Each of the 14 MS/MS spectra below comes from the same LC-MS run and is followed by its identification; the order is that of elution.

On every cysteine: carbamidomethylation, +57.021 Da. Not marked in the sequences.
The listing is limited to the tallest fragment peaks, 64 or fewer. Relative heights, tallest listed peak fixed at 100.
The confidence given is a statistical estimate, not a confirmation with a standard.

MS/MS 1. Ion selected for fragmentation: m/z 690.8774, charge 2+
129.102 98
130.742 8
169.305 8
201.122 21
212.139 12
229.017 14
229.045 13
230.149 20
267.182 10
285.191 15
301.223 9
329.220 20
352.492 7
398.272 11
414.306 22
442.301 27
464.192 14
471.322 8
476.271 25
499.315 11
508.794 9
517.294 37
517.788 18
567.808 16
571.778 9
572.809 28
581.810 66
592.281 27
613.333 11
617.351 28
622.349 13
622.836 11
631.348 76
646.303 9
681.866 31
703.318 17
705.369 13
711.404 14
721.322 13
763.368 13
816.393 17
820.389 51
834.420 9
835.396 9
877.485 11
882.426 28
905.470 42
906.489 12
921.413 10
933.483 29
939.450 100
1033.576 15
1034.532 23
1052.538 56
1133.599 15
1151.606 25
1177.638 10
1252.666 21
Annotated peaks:
ion	m/z
y4	476.27
y5	613.33
y8	882.43
y9	939.45
y10	1052.54
y11	1151.61
y12	1252.67
b2	230.15
b3	329.22
b4	442.30
b5	499.32
b7	711.40
b9	905.47
b10	1033.58
b10^2	517.29
b11^2	581.81
b12^2	631.35
y2-H2O	201.12
y10-H2O	1034.53
y11-H2O	1133.60
b2-H2O	212.14
b11-H2O^2	572.81
b12-H2O^2	622.35
b12-NH3^2	622.84
a3	301.22
a4	414.31
a9	877.49
p-H2O^2	681.87
Peptide: KTVIGPDGHKEVT - 0.99

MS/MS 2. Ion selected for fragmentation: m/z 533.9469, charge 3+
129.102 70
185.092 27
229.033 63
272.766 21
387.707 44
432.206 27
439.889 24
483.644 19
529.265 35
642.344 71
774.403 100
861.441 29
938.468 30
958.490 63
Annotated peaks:
ion	m/z
y7	774.40
y7^2	387.71
y8	861.44
y9	958.49
b4	432.21
b5	529.27
b6	642.34
int. SP	185.09
Peptide: KESSPIPSPTSDRKA - 0.90

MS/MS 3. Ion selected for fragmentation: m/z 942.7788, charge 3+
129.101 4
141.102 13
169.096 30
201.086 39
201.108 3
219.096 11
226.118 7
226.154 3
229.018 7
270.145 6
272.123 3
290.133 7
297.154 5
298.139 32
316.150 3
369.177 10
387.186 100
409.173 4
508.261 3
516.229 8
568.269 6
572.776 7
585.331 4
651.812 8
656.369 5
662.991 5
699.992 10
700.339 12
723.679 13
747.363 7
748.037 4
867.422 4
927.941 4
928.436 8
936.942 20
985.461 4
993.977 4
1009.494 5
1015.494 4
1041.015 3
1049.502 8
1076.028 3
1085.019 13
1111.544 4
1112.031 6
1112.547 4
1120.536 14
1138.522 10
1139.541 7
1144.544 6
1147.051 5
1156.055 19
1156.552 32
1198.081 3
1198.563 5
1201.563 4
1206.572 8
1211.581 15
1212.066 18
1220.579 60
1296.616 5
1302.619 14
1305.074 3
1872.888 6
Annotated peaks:
ion	m/z
y2	219.10
y3	290.13
y4	387.19
y5	516.23
b2^2	129.10
b6	585.33
b7	656.37
b10	1015.49
b10^2	508.26
b11	1144.54
b11^2	572.78
b12	1201.56
b13	1302.62
b13^2	651.81
b14^2	700.34
b18	1872.89
b18^2	936.94
b19^2	985.46
b20^2	1049.50
b21^2	1085.02
b22^2	1120.54
b23^2	1156.06
b24^2	1220.58
y2-H2O	201.09
y3-H2O	272.12
y4-H2O	369.18
b18-H2O^2	927.94
b18-NH3^2	928.44
b21-H2O^2	1076.03
b22-H2O^2	1111.54
b22-NH3^2	1112.03
b23-H2O^2	1147.05
b24-H2O^2	1211.58
b24-NH3^2	1212.07
int. PA-CO	141.10
int. PA	169.10
int. PQ	226.12
int. PK	226.15
int. PQA	297.15
int. AEP	298.14
int. PQAAAE	568.27
b23^2+i	1156.55
Peptide: KKAEGAATEEEGTPKESEPQAAAEPAEA - 0.99

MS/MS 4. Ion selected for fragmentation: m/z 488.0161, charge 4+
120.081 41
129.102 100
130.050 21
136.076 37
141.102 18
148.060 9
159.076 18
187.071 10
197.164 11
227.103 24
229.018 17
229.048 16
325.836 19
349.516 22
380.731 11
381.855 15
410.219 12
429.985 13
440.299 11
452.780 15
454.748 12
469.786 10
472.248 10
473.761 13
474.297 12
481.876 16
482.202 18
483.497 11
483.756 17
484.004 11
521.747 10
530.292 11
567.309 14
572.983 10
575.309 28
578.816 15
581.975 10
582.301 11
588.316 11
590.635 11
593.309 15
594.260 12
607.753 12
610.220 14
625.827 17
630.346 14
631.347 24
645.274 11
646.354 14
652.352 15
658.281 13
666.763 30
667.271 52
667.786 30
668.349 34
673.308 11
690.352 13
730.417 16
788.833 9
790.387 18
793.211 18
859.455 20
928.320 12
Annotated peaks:
ion	m/z
y5	575.31
y6	646.35
y11^2	625.83
y12^2	690.35
y14^2	790.39
b10^2	578.82
b11^2	652.35
p-NH3^4	483.76
immonium F	120.08
p-NH3^4+i	484.00
Peptide: KLKEAETRAEFAERTVA - 0.90

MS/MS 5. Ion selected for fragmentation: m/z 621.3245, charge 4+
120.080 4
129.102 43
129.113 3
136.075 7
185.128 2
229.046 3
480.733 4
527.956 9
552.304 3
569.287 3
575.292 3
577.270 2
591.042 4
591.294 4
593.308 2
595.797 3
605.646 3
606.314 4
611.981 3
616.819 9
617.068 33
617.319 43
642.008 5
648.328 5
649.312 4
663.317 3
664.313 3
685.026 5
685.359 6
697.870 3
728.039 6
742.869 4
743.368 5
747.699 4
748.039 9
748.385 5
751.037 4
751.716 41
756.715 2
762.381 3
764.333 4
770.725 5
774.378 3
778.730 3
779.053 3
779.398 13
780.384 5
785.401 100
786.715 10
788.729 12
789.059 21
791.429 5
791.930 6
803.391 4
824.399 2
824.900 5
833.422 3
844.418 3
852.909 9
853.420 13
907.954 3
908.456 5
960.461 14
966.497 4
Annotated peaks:
ion	m/z
y6	649.31
y7	764.33
y9	960.46
y9^2	480.73
y14^2	791.43
y14^3	527.96
y17^3	642.01
y18^3	685.03
y19^3	728.04
y20^3	751.72
y21^3	785.40
b11-NH3^2	648.33
p-H2O^4	616.82
p-NH3^4	617.07
immonium R	129.11
p-NH3^4+i	617.32
y18^3+i	685.36
y14^2+i	791.93
Peptide: KTAEENLDRRVPIPVDRSCGGL - 0.90

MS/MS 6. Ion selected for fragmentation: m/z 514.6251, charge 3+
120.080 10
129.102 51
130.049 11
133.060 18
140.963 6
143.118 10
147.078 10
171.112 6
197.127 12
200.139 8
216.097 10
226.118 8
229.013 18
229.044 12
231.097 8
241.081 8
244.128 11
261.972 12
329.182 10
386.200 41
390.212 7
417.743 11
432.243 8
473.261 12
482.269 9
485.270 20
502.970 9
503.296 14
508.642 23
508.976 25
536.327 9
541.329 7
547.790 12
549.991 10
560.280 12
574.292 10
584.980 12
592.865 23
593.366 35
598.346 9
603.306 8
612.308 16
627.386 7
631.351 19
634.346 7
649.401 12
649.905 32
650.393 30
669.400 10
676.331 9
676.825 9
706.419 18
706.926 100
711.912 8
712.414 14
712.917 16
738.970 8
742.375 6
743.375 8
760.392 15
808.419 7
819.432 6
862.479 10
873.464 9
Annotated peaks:
ion	m/z
y3	390.21
y4	503.30
y5	631.35
y6	760.39
y7	873.46
b5	541.33
b6	669.40
b12^2	711.91
y6-H2O	742.38
y6-NH3	743.38
b12^2+i	712.41
b12^2+2i	712.92
Peptide: KLADIQIEQLNRT - 0.90

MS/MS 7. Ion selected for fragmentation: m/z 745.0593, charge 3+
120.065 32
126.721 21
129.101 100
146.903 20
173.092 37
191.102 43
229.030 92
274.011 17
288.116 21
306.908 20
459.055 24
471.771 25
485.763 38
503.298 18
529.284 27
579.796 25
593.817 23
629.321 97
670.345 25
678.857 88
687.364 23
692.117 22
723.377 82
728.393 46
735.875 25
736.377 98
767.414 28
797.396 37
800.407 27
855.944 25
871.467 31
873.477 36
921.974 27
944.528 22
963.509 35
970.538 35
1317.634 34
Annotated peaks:
ion	m/z
y1	120.07
y2	191.10
b8	871.47
b9	970.54
b9^2	485.76
b10^2	529.28
b11^2	593.82
b12^2	629.32
b13^2	678.86
b14^2	728.39
b18^2	921.97
y2-H2O	173.09
b13-NH3^2	670.35
b17-H2O^2	855.94
b19-H2O^2	963.51
int. SEA	288.12
Peptide: KTKEQANAVSEAVVSSVNTVAT - 0.90

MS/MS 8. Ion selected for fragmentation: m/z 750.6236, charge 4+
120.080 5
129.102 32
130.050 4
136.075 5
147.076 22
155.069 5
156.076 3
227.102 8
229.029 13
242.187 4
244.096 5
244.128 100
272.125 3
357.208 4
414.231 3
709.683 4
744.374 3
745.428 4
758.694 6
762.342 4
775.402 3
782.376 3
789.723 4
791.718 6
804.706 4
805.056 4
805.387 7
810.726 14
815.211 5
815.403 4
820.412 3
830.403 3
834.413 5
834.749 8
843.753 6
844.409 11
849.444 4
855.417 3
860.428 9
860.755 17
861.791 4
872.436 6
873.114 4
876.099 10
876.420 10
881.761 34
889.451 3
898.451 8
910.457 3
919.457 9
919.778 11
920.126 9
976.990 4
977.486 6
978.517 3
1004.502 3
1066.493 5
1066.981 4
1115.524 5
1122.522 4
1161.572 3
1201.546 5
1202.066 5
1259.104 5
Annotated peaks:
ion	m/z
y1	147.08
y2	244.13
y3	357.21
y17^2	889.45
b2	242.19
b4	414.23
b9	1004.50
b18^2	976.99
b20^3	709.68
b21^3	758.69
b22^3	791.72
b23^3	810.73
b24^3	843.75
b25^3	881.76
b26^3	919.46
y1-NH3	130.05
y2-NH3	227.10
int. GDV	272.13
immonium F	120.08
immonium Y	136.08
b18^2+i	977.49
Peptide: KLGDVYVNDAFGTAHRAHSSM[Oxidation]VGVNLPQ - 0.90

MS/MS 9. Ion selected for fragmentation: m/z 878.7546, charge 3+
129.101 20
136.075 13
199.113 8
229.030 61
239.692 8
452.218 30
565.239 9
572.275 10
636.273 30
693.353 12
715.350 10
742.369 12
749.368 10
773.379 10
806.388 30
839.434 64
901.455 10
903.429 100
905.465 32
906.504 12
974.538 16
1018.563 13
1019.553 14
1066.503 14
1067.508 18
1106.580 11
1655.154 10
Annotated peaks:
ion	m/z
y4	565.24
y5	636.27
y6	749.37
y7	806.39
y8	903.43
y8^2	452.22
y9	1066.50
b8	905.47
b9	1018.56
y5-CH4SO	572.28
y8-CH4SO	839.43
immonium Y	136.08
y9+i	1067.51
Peptide: KDLYANTVLSGGTTM[Oxidation]YPGIADRM[Oxidation]Q - 0.90

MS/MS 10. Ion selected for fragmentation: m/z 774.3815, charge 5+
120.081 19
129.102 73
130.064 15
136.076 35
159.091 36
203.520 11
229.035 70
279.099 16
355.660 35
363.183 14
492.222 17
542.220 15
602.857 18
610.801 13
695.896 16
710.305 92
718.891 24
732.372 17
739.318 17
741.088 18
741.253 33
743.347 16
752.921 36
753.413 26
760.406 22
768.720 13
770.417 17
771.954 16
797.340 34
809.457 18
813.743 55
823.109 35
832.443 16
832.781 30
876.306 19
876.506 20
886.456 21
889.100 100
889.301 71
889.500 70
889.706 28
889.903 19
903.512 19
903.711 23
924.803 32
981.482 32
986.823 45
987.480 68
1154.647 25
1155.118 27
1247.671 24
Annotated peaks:
ion	m/z
y5	542.22
y7	710.31
y7^2	355.66
y8	797.34
b11^2	602.86
b12^2	695.90
b13^2	752.92
b14^2	809.46
b21^2	1247.67
b22^3	886.46
b23^3	924.80
b25^3	986.82
int. PAGHE	492.22
immonium F	120.08
immonium Y	136.08
immonium W	159.09
Peptide: KLVLIRHGESAWNLENRFSGWYDADLSPAGHEEA - 0.90

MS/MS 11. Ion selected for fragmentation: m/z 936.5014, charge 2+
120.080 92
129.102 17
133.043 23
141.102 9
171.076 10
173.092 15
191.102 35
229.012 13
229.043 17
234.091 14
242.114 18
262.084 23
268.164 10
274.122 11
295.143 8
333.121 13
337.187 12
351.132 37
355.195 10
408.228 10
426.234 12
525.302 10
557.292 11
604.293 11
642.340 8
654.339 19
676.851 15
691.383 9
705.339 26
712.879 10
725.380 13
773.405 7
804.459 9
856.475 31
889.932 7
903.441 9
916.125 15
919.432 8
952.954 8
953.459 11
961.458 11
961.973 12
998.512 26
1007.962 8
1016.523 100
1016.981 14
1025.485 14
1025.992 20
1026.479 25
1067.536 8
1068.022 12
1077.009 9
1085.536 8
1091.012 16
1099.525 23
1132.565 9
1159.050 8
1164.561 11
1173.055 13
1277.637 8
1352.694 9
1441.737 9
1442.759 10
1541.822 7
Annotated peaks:
ion	m/z
y9	856.48
b6	604.29
b7	705.34
b9	903.44
b10	1016.52
b11^2	557.29
b13^2	642.34
b15	1441.74
b10-H2O	998.51
b14-H2O	1352.69
b14-H2O^2	676.85
int. PLG	268.16
int. PLGS	355.20
int. PLGSA	426.23
int. PLGSAV	525.30
Peptide: KTSSAETPTIPLGSAVEAI - 0.90

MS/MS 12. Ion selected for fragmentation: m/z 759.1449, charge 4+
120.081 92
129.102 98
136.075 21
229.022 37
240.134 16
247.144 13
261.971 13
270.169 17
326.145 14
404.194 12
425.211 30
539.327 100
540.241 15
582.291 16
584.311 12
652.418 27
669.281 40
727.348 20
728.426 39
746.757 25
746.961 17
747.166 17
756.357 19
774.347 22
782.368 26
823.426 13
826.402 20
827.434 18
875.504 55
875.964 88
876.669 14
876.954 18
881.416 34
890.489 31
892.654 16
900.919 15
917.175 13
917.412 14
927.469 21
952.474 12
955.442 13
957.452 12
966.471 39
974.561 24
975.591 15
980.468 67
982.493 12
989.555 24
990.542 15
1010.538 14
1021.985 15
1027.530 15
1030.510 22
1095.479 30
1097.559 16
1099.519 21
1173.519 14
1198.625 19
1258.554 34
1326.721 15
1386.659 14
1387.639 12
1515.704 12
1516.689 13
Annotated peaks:
ion	m/z
y3	425.21
y4	540.24
y5	669.28
y6	782.37
y8	980.47
y9	1095.48
y10	1258.55
y11	1386.66
y12	1515.70
y14^2	881.42
y16^2	966.47
y17^2	1030.51
b7	728.43
b8	875.50
b9	974.56
y5-H2O^2	326.15
y16-H2O^2	957.45
y17-NH3^2	1021.99
immonium F	120.08
immonium Y	136.08
Peptide: KSALTVQFVQGIFVEKYDPTIEDSYR - 0.99

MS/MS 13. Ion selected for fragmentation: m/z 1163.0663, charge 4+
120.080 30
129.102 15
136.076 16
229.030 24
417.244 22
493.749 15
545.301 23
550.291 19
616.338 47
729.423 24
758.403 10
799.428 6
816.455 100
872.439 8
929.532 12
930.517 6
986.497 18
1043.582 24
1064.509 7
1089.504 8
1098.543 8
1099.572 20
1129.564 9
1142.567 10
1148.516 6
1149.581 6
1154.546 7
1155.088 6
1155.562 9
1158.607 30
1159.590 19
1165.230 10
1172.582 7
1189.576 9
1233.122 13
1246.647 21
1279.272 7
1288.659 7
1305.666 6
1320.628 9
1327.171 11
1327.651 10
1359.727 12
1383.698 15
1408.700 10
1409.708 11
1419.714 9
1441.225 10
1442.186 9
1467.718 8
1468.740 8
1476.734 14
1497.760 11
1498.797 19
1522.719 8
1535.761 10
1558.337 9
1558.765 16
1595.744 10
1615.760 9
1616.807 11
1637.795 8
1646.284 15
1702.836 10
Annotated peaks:
ion	m/z
y3	417.24
y4	545.30
y5	616.34
y6	729.42
y7	816.46
y8	929.53
y9	1043.58
y10	1158.61
y11	1305.67
y12	1419.71
y24^2	1408.70
b7	758.40
b8	872.44
b9	986.50
b9^2	493.75
b10	1099.57
b10^2	550.29
b11	1246.65
b12	1359.73
b19^2	1098.54
b20^2	1155.09
b21^2	1233.12
b23^2	1327.17
b24^2	1383.70
b25^2	1441.23
b26^2	1476.73
b28^2	1615.76
y7-NH3	799.43
y11-NH3	1288.66
b19-H2O^2	1089.50
b26-H2O^2	1467.72
immonium F	120.08
immonium Y	136.08
Peptide: KSVNESLNNLFITEEDYQALRTSIDAYDNFDNISLAQRLE - 0.99

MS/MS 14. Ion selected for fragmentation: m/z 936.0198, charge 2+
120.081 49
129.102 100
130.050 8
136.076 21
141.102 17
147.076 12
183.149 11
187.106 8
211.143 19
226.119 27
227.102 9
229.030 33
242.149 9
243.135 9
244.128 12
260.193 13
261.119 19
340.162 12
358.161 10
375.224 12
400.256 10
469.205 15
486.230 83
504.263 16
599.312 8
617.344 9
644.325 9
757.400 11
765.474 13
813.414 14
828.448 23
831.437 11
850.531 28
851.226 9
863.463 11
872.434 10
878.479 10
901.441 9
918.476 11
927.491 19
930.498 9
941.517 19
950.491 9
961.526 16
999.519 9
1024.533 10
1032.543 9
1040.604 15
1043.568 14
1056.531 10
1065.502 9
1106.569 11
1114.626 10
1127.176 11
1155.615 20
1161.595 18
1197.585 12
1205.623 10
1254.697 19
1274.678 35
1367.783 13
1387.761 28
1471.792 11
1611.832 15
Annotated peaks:
ion	m/z
y2	260.19
y3	375.22
y4	504.26
y5	617.34
y7	831.44
y8	930.50
y10	1114.63
y13	1471.79
b4	400.26
b6	644.33
b7	757.40
b8	828.45
b9	941.52
b10	1040.60
b11	1155.62
b12	1254.70
b13	1367.78
b15	1611.83
y7-H2O	813.41
y16-NH3^2	863.46
p-NH3^2	927.49
Peptide: KSLADELALVDVLEDKL - 0.99

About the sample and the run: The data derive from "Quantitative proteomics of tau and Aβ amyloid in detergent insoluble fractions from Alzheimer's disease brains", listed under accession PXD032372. The specimen is from Homo sapiens. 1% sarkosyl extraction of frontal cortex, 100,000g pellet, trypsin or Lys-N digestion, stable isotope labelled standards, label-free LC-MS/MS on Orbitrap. The protein sample was treated with Lys-N for digestion. Instrument: Orbitrap Eclipse; fragmentation: HCD.